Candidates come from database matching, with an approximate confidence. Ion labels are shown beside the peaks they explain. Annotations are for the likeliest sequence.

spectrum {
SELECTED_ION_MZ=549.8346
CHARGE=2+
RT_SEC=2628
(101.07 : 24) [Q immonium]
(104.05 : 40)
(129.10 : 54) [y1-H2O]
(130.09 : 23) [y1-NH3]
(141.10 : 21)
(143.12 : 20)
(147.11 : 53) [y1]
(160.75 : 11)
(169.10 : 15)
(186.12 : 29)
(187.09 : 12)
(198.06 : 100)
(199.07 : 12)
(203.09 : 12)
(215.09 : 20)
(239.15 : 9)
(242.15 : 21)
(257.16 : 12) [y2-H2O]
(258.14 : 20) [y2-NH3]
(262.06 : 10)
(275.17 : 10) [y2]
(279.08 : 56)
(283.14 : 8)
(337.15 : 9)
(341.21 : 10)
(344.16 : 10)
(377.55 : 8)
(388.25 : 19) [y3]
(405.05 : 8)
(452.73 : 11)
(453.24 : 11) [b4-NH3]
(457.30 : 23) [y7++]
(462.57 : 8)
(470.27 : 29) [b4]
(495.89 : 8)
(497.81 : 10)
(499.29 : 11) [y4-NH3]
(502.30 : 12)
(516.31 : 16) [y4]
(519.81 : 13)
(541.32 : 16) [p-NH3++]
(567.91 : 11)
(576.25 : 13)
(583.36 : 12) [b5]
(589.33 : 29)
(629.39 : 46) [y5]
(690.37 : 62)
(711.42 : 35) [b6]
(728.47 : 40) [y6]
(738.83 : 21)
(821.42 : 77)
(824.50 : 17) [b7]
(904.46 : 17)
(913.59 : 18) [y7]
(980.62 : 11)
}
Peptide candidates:
* ANK(+57.02)VIQLQK (confidence 0.90)
PTMs: carbamidomethylation on K3 | Calculated mass: 1097.6557 Da | Mass error: -1.0 ppm | Cleavages seen: 7 of 8 | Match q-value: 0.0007 | From protein: Cytochrome c oxidase subunit 7, mitochondrial (COX7, P10174) | Residues: 2-10 | Protein's organism: Saccharomyces cerevisiae | Precursor neutral mass: 1097.655 Da

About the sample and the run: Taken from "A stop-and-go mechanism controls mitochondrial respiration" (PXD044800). organism=Saccharomyces cerevisiae. Mitochondria solubilised in digitonin for blue-native PAGE slices, or in Laemmli buffer for SDS-PAGE sections; in-gel tryptic digestion; nano-LC C18 reversed phase; Orbitrap Exploris 480, positive mode, data-dependent HCD MS/MS, label-free. The digesting enzyme was trypsin. Measured on Orbitrap Exploris 480.